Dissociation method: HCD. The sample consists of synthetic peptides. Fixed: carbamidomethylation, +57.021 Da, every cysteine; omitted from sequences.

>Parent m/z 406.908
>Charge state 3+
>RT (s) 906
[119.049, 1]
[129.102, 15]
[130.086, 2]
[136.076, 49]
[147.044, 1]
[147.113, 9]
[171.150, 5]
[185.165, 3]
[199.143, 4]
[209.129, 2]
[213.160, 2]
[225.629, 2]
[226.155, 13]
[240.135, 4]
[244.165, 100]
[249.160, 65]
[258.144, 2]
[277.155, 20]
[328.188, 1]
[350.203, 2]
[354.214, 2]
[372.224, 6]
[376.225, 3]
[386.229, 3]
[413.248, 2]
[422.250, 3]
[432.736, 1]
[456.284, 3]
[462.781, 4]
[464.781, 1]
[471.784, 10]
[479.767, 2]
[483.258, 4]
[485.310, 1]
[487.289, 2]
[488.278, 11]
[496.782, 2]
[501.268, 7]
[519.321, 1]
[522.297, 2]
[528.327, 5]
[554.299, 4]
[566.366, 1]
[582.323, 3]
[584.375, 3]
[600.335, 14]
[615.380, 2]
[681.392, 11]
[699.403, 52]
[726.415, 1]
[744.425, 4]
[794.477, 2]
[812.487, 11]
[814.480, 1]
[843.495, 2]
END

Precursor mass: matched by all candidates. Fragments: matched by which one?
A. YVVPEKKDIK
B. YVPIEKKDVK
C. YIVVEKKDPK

Result: C, YIVVEKKDPK. Counting the matched b and y ions gives 2 for A, 2 for B and 12 for C.

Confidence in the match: very strong
Assignments: 244.165 (y2+) | 249.160 (a2+) | 136.076 (immonium Y) | 277.155 (b2+) | 129.102 (y1-H2O+) | 226.155 (y2-H2O+) | 488.278 (b8++) | 471.784 (y8++) | 147.113 (y1+) | 501.268 (int EKKD) | 372.224 (int KKD) | 528.327 (y9++) | 171.150 (int VV-CO) | 744.425 (y6+) | 240.135 (int EK-H2O) | 462.781 (y8-H2O++) | 199.143 (int VV) | 185.165 (int IV-CO) | 376.225 (b3+) | 456.284 (int VVEK) | 422.250 (y7++) | 213.160 (int IV) | 258.144 (int EK) | 843.495 (y7+) | 479.767 (b8-NH3++) | 130.086 (y1-NH3+) | 615.380 (y5+) | 487.289 (y4+) | 413.248 (y7-H2O++) | 328.188 (int VVE) | 726.415 (y6-H2O+) | 485.310 (int VEKK) | 519.321 (y9-H2O++)